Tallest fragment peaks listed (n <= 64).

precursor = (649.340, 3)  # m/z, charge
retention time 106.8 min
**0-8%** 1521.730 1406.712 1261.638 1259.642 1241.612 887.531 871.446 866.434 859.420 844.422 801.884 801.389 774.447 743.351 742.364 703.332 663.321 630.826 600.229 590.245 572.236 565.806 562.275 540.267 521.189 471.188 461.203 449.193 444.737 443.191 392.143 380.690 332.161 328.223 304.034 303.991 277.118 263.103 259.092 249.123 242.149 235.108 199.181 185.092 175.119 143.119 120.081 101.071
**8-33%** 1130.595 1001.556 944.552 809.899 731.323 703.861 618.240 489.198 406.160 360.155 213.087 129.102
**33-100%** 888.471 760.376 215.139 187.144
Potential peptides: {"TLIPDFEEIKPTIC(+57.02)NR": "confident, 99%"}
Mods: carbamidomethylation on C14; Elemental formula: C86H140N22O27S; Calculated mass: 1944.9979 Da; Matched intensity: 86%; Source protein: 2-oxoglutarate-acceptor oxidoreductase subunit (oorA, A0AAI8MNW6); Protein positions: 179-194; Neutral mass: 1944.998 Da; Order taken from the database: T1-L2, C14-N15
Fragment matches: y1 at 175.119, y3 at 449.193, y4 at 562.275, y5 at 663.321, y5++ at 332.161, y6 at 760.376, y6++ at 380.690, y7 at 888.471, y7++ at 444.737, y8 at 1001.556, y9 at 1130.595, y9++ at 565.806, y10 at 1259.642, y11 at 1406.712, y11++ at 703.861, y12 at 1521.730, y13++ at 809.899, y13+++ at 540.267, y14++ at 866.434, b2 at 215.139, b3 at 328.223, y6-H2O at 742.364, y6-NH3 at 743.351, y7-NH3 at 871.446, y10-H2O at 1241.612, y13-NH3++ at 801.389, a2 at 187.144, int(PD-CO) at 185.092, int(PD) at 213.087, int(DF-CO) at 235.108, int(FE-CO) at 249.123, int(EE) at 259.092, int(DF) at 263.103, int(FE) at 277.118, int(PDF) at 360.155, int(DFE) at 392.143, int(FEE) at 406.160, int(PDFE) at 489.198, int(DFEE) at 521.189, int(PDFEE) at 618.240, int(PDFEEI) at 731.323, imm F at 120.081, y13-NH3++ M+1 at 801.884

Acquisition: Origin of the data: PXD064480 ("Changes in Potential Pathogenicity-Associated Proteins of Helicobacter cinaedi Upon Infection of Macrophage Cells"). Sample: Helicobacter cinaedi CCUG 18818 = ATCC BAA-847. Bacterial cells lysed in SDS/urea, reduced with DTT, alkylated with iodoacetamide, trypsin digested, StageTip desalted; nanoLC on 50 cm C18 column, Q Exactive HF-X DDA top-15 HCD; Mascot and X! Tandem search. The protease here was trypsin.